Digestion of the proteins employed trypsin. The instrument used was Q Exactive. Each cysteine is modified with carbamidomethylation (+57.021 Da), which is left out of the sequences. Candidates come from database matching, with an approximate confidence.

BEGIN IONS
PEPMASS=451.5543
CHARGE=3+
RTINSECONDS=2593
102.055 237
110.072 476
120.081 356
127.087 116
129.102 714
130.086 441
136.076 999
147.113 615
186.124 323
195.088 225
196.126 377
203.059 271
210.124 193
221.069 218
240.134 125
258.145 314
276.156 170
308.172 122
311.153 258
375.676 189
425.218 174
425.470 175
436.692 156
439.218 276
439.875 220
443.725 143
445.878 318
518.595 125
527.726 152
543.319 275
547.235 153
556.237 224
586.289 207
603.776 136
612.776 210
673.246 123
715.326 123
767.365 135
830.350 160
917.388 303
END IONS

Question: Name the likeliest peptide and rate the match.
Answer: KLGHSDEFYEK
Probability correct: 0.99

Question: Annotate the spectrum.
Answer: 102.055: imm(E) | 110.072: imm(H) | 120.081: imm(F) | 129.102: y1-18 | 130.086: y1-17 | 136.076: imm(Y) | 147.113: y1 | 195.088: int(GH) | 210.124: b4-17(2+) | 258.145: y2-18 | 276.156: y2 | 308.172: int(LGH) | 311.153: b6-17(2+) | 375.676: b7-17(2+) | 439.218: y3 | 445.878: precursor-17(3+) | 527.726: y8(2+) | 547.235: y9-18(2+) | 556.237: y9(2+) | 586.289: y4 | 603.776: b10(2+) | 612.776: y10(2+) | 715.326: y5 | 767.365: b7 | 830.350: y6 | 917.388: y7

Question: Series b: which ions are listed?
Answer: b7 and b10.

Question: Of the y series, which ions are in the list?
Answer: y1, y2, y3, y4, y5, y6, y7, y8, y9 and y10.

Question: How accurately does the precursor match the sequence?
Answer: Theory gives m/z 451.5542; the error is then +0.2 ppm.